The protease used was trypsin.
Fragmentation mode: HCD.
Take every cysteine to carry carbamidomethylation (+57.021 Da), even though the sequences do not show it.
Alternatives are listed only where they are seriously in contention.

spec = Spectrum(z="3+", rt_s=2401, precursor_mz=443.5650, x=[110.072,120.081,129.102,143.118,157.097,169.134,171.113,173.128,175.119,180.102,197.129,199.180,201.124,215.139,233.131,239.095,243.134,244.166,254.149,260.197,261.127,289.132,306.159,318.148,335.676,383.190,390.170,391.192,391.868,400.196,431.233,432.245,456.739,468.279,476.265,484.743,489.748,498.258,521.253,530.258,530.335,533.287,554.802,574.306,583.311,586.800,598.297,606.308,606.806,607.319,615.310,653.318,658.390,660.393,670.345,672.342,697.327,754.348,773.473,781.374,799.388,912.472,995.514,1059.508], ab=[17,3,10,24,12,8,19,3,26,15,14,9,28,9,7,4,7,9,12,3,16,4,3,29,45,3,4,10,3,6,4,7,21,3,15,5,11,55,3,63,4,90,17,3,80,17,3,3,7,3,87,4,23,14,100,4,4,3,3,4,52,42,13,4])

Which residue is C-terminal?
Arginine, i.e. R.

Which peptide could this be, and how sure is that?
VGLM(ox)LEHGGLMR
P(correct): 99%

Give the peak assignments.
imm. H: 110.072
a2: 129.102
internal-GL-CO: 143.118
b2: 157.097
internal-GL: 171.113
y1: 175.119
internal-LE-CO: 215.139
internal-LM(ox)-CO: 233.131
internal-LE: 243.134
internal-LM(ox): 261.127
y2-NH3: 289.132
y2: 306.159
internal-GLM(ox): 318.148
y6++: 335.676
internal-M(ox)LE: 390.170
y7-H2O++: 391.192
y7++: 400.196
internal-GLM(ox)L: 431.233
y8++: 456.739
y4: 476.265
y9-CH4SO++: 498.258
y9-H2O++: 521.253
y9++: 530.258
y5: 533.287
y10-CH4SO++: 554.802
y11-CH4SO++: 583.311
y10++: 586.800
y11-H2O++: 606.308
y11++: 615.310
y6-NH3: 653.318
y6: 670.345
y7-H2O: 781.374
y7: 799.388
y8: 912.472
y9-CH4SO: 995.514
y9: 1059.508